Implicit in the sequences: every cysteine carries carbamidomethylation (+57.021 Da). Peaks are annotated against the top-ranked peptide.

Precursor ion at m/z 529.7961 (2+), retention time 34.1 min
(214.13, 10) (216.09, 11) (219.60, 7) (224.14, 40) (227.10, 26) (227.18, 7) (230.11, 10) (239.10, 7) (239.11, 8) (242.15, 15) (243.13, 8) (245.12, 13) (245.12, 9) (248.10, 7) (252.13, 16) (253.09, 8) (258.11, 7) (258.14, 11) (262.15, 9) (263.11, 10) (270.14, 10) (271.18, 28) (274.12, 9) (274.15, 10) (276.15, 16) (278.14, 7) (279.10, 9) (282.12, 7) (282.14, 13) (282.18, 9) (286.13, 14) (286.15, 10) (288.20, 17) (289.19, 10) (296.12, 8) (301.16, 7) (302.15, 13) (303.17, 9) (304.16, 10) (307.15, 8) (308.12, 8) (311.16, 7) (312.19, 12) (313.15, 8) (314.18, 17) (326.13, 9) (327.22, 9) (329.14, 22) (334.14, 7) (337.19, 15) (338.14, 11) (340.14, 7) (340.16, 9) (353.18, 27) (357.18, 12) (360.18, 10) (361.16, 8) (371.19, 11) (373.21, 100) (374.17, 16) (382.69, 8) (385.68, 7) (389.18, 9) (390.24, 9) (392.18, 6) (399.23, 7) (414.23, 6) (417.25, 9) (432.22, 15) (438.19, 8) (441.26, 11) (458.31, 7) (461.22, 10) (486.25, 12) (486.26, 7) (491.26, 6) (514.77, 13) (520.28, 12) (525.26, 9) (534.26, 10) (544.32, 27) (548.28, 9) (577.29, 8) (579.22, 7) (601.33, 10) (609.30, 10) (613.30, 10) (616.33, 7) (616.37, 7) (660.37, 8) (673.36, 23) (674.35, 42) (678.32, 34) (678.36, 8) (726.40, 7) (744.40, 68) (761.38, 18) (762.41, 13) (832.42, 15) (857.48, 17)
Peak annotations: 276.15 (y2) | 373.21 (y3) | 520.28 (y4) | 577.29 (y5) | 674.35 (y6) | 761.38 (y7) | 832.42 (y8) | 227.18 (b2) | 258.14 (y2-H2O)
Sequence: LIASPGFPEK
P(correct): 99%
Formula: C50H79N11O14
Monoisotopic mass: 1057.5808 Da
Precursor mass error: -3.0 ppm
Share of listed intensity explained: 17%
Cleavages seen: 7 of 9
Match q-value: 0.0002
Precursor neutral mass: 1057.578 Da
Order not fixed by the main ion series: E9-K10

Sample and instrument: Species of origin: Arabidopsis thaliana. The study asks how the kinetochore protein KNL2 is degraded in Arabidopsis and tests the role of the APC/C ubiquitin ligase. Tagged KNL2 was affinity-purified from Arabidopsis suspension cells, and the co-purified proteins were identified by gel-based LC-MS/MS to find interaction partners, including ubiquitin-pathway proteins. Sample details: extract: IgG bead affinity purification, in-gel tryptic digest. Cleaved with trypsin. Note that the instrument was maXis.